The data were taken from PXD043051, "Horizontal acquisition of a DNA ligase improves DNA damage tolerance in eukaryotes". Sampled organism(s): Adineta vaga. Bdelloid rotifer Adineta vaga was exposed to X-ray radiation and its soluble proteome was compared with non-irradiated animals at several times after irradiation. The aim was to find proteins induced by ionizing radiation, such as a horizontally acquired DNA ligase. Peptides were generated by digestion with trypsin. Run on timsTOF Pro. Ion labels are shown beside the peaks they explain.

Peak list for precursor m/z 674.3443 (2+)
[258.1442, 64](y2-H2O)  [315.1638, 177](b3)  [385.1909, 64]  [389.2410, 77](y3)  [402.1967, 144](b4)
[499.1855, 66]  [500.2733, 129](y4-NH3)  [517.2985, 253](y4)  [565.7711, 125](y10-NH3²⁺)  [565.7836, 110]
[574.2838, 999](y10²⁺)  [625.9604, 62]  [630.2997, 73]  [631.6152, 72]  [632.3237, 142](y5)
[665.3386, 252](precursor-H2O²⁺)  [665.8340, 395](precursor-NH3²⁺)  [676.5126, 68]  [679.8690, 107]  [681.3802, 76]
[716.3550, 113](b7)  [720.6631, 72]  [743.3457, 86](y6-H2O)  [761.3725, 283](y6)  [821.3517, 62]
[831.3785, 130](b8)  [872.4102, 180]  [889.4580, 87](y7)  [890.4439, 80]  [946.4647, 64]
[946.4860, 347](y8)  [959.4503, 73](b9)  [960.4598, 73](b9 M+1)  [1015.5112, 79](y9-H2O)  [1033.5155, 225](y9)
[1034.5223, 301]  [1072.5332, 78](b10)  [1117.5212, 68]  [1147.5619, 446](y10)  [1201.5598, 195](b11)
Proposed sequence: SINSGKEDQIEK
Certainty: 99%
Modified residues: none; Elemental formula: C55H94N16O23; Monoisotopic mass: 1346.6678 Da; Error: +4.7 ppm; Explained intensity: 77%; Cleavages seen: 10 of 11; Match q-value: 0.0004; Observed mass: 1346.674 Da; Residues whose order the peaks leave open: S1-I2